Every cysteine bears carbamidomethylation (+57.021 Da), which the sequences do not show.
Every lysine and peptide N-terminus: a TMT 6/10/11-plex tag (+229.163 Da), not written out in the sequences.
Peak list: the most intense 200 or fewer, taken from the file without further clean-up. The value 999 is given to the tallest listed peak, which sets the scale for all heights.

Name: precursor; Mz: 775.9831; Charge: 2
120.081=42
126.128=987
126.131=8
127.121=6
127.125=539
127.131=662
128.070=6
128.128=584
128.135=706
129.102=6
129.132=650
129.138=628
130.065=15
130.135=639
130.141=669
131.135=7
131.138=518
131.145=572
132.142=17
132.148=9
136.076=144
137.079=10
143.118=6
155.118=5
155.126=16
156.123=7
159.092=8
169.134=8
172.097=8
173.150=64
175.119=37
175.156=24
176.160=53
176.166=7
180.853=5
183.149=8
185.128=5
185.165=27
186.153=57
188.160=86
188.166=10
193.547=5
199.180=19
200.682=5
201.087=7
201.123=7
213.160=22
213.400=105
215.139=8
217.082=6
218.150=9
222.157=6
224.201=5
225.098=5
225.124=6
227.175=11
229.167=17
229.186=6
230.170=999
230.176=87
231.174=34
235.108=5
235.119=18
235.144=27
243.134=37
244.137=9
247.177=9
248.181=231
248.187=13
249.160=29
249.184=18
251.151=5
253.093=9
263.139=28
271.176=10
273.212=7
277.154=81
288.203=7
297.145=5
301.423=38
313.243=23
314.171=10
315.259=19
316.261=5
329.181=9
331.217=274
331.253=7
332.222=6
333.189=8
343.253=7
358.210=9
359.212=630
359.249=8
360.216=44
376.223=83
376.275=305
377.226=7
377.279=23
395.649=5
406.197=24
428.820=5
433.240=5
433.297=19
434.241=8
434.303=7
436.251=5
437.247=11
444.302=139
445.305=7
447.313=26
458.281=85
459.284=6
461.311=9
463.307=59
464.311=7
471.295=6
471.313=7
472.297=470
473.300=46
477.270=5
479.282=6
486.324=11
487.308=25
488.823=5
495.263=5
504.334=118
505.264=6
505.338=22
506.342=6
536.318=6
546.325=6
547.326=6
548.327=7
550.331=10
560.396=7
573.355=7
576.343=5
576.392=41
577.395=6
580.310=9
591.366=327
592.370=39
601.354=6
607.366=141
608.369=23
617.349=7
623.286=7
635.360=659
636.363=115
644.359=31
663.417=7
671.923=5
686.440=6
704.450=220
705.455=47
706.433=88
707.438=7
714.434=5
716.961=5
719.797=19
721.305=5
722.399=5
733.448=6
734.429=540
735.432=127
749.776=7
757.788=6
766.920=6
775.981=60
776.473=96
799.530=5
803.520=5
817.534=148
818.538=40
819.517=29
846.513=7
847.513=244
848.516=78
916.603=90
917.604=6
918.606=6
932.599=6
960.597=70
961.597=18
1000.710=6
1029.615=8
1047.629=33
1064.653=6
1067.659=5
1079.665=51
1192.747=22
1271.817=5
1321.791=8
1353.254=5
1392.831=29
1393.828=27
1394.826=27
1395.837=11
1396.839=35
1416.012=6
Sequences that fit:
1. ELYVILSQK	high, 99%
Calculated mass: 1549.9485 Da; Precursor mass error: +2.0 ppm; Matched intensity: 87%; Bond coverage: 8 of 8; Precursor neutral mass: 1549.952 Da; Order not shown by the fragments: none
Marked peaks: y1 376.275, y2 504.334, y3 591.366, y4 704.450, y5 817.534, y6 916.603, y7 1079.665, y8 1192.747, b1 359.212, b2 472.297, b3 635.360, b4 734.429, b5 847.513, b6 960.597, b7 1047.629, y1-NH3 359.249, y2-H2O 486.324, y2-NH3 487.308, y3-H2O 573.355, y4-H2O 686.440, y5-H2O 799.530, b3-H2O 617.349, b7-H2O 1029.615, a1 331.217, a2 444.302, a3 607.366, a4 706.433, a5 819.517, a6 932.599, p 2+ 775.981, int VI-CO 185.165, int IL-CO 199.180, int LS 201.123, int VI 213.160, int IL 227.175, int YV-CO 235.144, int LY-CO 249.160, int YV 263.139, int LY 277.154, int LSQ 329.181, int LYV 376.223, imm(Y) 136.076, intact tag 230.170, reporter ion 126.128, reporter ion 126.131, reporter ion 127.121, reporter ion 127.125, reporter ion 127.131, reporter ion 128.128, reporter ion 128.135, reporter ion 129.132, reporter ion 129.138, reporter ion 130.135, reporter ion 130.141, reporter ion 131.135, reporter ion 131.138, reporter ion 131.145, reporter ion iso1 132.142, reporter ion iso1 132.148, imm(Y) iso1 137.079, intact tag iso1 231.174, a1 iso1 332.222, b1 iso1 360.216, int LYV iso1 377.226, y1 iso1 377.279, a2 iso1 445.305, b2 iso1 473.300, y2 iso1 505.338, y2 iso2 506.342, y3 iso1 592.370, a3 iso1 608.369, b3 iso1 636.363, y4 iso1 705.455, a4 iso1 707.438, b4 iso1 735.432, y5 iso1 818.538, b5 iso1 848.516, y6 iso1 917.604, y6 iso2 918.606, b6 iso1 961.597

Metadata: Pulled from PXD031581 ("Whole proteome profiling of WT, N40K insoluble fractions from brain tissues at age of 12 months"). Taxonomy: Mus musculus. Experimental condition: run type: fraction series; material: hippocampus; time: 12 months of age; extract: RIPA-insoluble fraction (8 M urea, 2% SDS); tmt mix: wild type and N40K transgenic; fraction: 28. Proteins were digested with trypsin. Instrument: Q Exactive HF, HCD.